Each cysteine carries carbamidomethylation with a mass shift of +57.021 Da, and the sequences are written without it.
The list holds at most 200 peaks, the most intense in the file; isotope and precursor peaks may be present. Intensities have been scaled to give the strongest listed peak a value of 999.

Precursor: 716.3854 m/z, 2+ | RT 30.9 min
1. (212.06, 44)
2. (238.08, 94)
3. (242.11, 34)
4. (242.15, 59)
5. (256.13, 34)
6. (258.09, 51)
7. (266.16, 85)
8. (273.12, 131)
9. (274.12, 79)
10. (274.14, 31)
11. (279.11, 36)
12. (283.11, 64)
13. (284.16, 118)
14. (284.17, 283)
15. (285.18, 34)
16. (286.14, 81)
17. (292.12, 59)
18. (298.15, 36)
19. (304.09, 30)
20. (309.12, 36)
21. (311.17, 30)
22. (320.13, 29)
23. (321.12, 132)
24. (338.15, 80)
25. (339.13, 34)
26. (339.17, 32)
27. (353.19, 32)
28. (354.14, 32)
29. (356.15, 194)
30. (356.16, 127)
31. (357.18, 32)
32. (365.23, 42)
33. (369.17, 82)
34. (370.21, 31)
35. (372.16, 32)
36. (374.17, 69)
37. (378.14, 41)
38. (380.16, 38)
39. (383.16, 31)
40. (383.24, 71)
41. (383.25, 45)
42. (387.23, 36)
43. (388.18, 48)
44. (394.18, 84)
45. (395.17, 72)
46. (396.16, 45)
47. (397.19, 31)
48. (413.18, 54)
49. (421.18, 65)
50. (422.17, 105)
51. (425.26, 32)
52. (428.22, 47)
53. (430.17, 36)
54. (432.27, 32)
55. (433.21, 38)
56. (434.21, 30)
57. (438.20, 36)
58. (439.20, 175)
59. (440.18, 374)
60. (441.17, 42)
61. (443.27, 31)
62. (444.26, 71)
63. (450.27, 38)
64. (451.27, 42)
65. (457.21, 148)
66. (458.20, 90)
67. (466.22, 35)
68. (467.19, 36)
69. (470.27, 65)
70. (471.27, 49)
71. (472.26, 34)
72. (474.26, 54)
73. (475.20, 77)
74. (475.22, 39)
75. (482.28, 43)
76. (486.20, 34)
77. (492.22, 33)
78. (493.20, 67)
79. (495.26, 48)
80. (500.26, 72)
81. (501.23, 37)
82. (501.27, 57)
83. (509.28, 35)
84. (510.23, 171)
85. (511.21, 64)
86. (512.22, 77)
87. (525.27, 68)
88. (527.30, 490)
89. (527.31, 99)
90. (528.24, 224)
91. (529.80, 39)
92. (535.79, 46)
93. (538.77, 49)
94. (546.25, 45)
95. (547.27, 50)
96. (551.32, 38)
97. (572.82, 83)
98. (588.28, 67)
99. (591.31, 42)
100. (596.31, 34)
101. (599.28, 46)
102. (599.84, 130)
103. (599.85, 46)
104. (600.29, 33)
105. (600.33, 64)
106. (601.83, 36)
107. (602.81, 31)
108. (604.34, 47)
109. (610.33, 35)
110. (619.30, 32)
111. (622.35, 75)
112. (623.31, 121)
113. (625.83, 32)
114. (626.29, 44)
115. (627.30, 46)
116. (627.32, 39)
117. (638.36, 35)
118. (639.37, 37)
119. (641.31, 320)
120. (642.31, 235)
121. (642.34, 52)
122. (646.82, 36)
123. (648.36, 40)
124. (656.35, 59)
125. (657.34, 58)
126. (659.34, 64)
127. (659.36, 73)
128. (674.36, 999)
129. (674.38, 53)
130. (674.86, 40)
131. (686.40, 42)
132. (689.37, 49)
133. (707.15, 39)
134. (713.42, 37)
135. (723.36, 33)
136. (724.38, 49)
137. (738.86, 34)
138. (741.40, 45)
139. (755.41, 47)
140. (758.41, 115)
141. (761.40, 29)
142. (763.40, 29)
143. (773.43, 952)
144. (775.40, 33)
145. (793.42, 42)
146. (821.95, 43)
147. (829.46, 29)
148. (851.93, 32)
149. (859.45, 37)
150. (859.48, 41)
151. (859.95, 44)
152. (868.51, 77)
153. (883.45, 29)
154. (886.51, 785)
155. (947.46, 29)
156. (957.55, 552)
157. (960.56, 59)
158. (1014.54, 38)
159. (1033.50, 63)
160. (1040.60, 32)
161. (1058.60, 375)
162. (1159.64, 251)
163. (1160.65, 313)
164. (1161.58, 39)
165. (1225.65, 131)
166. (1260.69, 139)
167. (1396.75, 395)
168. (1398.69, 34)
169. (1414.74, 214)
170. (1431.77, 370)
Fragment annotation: 284.17 [y_2], 383.24 [y_3], 470.27 [y_4], 527.30 [y_5], 674.36 [y_6], 773.43 [y_7], 886.51 [y_8], 957.55 [y_9], 1058.60 [y_10], 529.80 [y_10 2+], 1159.64 [y_11], 1260.69 [y_12], 659.36 [y_13 2+], 273.12 [b_3], 374.17 [b_4], 475.22 [b_5], 546.25 [b_6], 659.34 [b_7], 758.41 [b_8], 266.16 [y_2-H2O], 365.23 [y_3-H2O], 509.28 [y_5-H2O], 656.35 [y_6-H2O], 657.34 [y_6-NH3], 755.41 [y_7-H2O], 868.51 [y_8-H2O], 1040.60 [y_10-H2O], 622.35 [y_12-NH3 2+], 356.15 [b_4-H2O], 457.21 [b_5-H2O], 528.24 [b_6-H2O], 641.31 [b_7-H2O], 1431.77 [precursor], 256.13 [internal TTA-H2O], 274.14 [internal TTA], 642.31 [b_7-H2O M+1], 1160.65 [y_11 M+1]
Sequence: NGTTTALVFGSVHK
Chance of being right: 0.99
Close rivals: none
Chemical formula: C63H102N18O20
Calculated monoisotopic mass: 1430.7518 Da
Error: +3.1 ppm
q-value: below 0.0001
Organism: Caulobacter vibrioides
Observed mass: 1430.756 Da
Residues the ladder does not order: H13-K14

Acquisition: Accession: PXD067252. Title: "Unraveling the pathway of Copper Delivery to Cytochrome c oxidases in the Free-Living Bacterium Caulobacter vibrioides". The sample was prepared from Caulobacter vibrioides NA1000. Sample details: strain: NA1000; material: whole cells. Enzyme: trypsin. Analysis was carried out on timsTOF Pro.